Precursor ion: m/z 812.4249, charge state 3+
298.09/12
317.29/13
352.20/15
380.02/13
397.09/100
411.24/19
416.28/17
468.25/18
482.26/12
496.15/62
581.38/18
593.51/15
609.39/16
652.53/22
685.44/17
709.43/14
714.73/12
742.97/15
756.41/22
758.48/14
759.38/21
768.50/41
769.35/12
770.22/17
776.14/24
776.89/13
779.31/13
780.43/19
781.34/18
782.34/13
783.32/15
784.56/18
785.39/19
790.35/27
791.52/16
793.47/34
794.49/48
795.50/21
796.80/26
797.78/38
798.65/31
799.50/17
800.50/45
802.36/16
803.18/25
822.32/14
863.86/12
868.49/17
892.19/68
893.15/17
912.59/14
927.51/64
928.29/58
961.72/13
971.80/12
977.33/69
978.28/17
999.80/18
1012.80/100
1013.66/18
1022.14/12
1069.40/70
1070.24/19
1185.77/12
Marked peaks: {"298.09": "b2", "411.24": "b3", "468.25": "y13+++", "482.26": "b4", "581.38": "b5", "593.51": "y11++", "652.53": "b6", "685.44": "y6", "709.43": "b7", "756.41": "y7", "758.48": "y14++", "790.35": "b15++", "822.32": "b8", "863.86": "y16++", "892.19": "y17++", "912.59": "y9", "927.51": "y18++", "977.33": "y19++", "999.80": "y10", "1012.80": "y20++", "1069.40": "y21++", "1185.77": "y11"}
Assignment: C[+57.0215]HLAVAGLPNTDWSGVAPRIATK isolated at M+1
Reliability: highly likely
PTMs: carbamidomethylation on C1
Elemental formula: C107H172N32O31S
Explained intensity: 39%
Protein: ATP phosphoribosyltransferase (hisG, O34520)
Protein positions: 95-117
Neutral mass: 2434.253 Da (M+1 peak)
Order not shown by the fragments: C1-H2, T11-D12, P18-K23

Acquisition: The sample originates from Bacillus subtilis subsp. subtilis str. 168. Experimental condition: strain: 168 trp+; material: cells (intracellular proteins); extract: Lys-C digest; method: LTQ Orbitrap Elite, CID. Dissociation method: CID. Fragment tolerance: 0.5 m/z.